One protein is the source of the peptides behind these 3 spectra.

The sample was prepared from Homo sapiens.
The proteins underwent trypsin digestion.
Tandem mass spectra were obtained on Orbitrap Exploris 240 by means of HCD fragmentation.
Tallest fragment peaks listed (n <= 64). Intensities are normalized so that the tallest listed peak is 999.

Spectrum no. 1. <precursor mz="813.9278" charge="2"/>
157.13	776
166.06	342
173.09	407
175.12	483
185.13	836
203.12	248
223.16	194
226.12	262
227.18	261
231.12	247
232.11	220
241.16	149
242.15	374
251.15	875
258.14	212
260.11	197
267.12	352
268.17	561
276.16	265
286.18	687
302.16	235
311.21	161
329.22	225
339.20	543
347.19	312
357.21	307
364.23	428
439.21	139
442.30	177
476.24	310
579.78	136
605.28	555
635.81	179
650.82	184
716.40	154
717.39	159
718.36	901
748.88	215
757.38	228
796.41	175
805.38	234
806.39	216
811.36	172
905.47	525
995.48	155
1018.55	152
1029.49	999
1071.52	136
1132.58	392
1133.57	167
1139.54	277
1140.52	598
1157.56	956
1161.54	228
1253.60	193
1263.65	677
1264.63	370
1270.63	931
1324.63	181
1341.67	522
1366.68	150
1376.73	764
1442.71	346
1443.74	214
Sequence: IHLMNIVSSAGSLER (90%)
Ion assignments:
- y1, 175.12
- y8, 806.39
- y9, 905.47
- y10, 1018.55
- y11, 1132.58
- y12, 1263.65
- y13, 1376.73
- y14²⁺, 757.38
- b2, 251.15
- b3, 364.23
- y14-NH3²⁺, 748.88
- b14-NH3²⁺, 718.36
- a2, 223.16
- int(GSL), 258.14

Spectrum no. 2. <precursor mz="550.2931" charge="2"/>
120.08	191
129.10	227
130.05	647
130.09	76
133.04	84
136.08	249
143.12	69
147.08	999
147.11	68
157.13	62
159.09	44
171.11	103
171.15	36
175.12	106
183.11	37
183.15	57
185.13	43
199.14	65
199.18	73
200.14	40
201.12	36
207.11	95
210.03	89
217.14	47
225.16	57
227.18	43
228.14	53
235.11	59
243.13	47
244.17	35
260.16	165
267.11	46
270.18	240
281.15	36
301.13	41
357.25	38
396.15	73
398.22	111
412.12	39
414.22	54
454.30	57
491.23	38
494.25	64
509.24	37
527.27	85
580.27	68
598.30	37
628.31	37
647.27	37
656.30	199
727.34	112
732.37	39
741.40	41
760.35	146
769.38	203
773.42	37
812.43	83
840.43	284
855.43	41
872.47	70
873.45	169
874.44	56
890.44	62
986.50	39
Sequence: LFHEELALQ (99%)
Ion assignments:
- y1, 147.08
- y2, 260.16
- y8, 986.50
- b3, 398.22
- b5, 656.30
- b6, 769.38
- b7, 840.43
- y1-NH3, 130.05
- y2-NH3, 243.13
- a5, 628.31
- a7, 812.43
- int(LA-CO), 157.13
- int(LA), 185.13
- int(HE), 267.11
- int(HEE), 396.15
- int(HEEL), 509.24
- imm. F, 120.08

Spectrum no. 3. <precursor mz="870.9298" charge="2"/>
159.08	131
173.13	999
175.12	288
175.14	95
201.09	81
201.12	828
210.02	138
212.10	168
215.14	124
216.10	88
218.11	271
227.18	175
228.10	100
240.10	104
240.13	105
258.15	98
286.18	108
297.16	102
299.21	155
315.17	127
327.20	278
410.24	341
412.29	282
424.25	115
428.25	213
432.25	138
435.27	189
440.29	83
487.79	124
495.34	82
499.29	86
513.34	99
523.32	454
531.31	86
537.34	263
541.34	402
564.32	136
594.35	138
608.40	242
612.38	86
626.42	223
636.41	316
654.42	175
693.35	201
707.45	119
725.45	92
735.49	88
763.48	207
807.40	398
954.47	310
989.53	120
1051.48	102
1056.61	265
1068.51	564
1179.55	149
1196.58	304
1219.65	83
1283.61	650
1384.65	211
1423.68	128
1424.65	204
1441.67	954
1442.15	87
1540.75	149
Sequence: SLVGTSQNFNEEFLR (99%)
Ion assignments:
- y1, 175.12
- y3, 435.27
- y4, 564.32
- y5, 693.35
- y6, 807.40
- y7, 954.47
- y8, 1068.51
- y9, 1196.58
- y10, 1283.61
- y11, 1384.65
- y12, 1441.67
- y13, 1540.75
- b2, 201.12
- y8-NH3, 1051.48
- y9-NH3, 1179.55
- y12-H2O, 1423.68
- y12-NH3, 1424.65
- a2, 173.13
- int(GT), 159.08
- int(SQ), 216.10
- int(VGT-H2O), 240.13
- int(VGT), 258.15

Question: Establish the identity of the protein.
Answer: Dedicator of cytokinesis protein 7 (DOCK7, Q96N67).